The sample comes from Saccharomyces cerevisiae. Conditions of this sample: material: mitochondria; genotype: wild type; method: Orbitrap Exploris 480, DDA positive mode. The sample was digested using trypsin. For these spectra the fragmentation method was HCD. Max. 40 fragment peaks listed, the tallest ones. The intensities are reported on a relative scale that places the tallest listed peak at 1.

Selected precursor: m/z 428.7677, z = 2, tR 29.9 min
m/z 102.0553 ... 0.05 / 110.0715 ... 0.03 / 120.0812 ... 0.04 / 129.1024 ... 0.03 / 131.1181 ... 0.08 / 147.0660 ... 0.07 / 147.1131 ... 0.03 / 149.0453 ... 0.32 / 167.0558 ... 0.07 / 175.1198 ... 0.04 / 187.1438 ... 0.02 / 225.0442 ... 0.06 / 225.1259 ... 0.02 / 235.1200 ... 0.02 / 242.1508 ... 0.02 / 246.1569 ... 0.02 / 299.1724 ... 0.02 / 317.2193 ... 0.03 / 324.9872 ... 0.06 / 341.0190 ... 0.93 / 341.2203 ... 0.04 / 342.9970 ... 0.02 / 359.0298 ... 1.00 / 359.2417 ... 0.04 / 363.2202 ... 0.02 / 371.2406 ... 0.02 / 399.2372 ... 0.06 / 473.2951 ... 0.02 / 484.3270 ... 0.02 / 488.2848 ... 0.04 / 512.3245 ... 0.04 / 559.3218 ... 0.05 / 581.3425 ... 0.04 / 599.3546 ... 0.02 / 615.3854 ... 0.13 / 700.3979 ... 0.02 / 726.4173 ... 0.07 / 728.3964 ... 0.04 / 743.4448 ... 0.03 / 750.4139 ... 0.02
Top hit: LQGLQGLK, probability 90%
Modifications: none
Chemical formula: C38H69N11O11
Theoretical neutral mass: 855.5178 Da
Explained intensity: 11%
Bonds covered: 5 of 7
Protein match: Uncharacterized hydrolase YOR131C (YOR131C, Q12486)
Order not shown by the fragments: L4-Q5, G6-L7
Assignments: y1 +K = 147.1131, y3 +GL = 317.2193, y6 +GLQ = 615.3854, y7 +Q = 743.4448, b2 +LQ = 242.1508, b3 +G = 299.1724, y1-H2O = 129.1024, y7-NH3 = 726.4173, b2-NH3 = 225.1259
Further peaks fit a co-eluting peptide: RELLSEAEIAR (3+), giving y1 = 175.1198, y2 = 246.1569, y3 = 359.2417, b3 = 399.2372, y4 = 488.2848, b4 = 512.3245, y5 = 559.3218, b5 = 599.3546, b6 = 728.3964